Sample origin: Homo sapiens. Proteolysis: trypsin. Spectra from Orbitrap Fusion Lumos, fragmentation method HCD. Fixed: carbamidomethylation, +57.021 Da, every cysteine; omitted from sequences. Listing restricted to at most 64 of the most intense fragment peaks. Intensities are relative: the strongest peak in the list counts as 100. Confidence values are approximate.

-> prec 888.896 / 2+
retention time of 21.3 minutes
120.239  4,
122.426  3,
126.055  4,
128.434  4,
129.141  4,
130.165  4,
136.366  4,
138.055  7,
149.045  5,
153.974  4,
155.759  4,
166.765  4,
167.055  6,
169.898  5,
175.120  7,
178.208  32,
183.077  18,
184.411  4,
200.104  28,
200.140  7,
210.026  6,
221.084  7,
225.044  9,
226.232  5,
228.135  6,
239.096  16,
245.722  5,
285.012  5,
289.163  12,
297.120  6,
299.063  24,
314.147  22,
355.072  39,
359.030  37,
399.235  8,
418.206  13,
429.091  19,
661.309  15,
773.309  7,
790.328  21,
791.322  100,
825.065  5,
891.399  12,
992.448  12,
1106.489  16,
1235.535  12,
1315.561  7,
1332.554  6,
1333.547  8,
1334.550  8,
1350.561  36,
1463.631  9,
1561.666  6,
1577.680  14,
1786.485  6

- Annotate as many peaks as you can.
  y1: 175.12
y2: 289.16
y3: 418.21
y5: 661.31
y7: 891.40
y8: 992.45
y9: 1106.49
y10: 1235.54
y11: 1350.56
y13: 1577.68
b2: 200.10
b3: 314.15
y11-H2O: 1332.55
b2-NH3: 183.08
b3-NH3: 297.12
y11-H2O+i: 1333.55
y11-H2O+2i: 1334.55

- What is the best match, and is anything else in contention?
  AQNLDENTTEGWENR
Probability correct: 0.99
Next best: none in contention

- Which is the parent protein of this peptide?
  Histone-lysine N-methyltransferase SETD5 (SETD5, Q9C0A6), residues 195 to 209.

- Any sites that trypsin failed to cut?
  There are none.

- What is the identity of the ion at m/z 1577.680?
  That peak, m/z 1577.680, is y13: the last 13 residues (NLDENTTEGWENR), charge 1+.

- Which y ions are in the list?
  y1, y2, y3, y5, y7, y8, y9, y10, y11 and y13.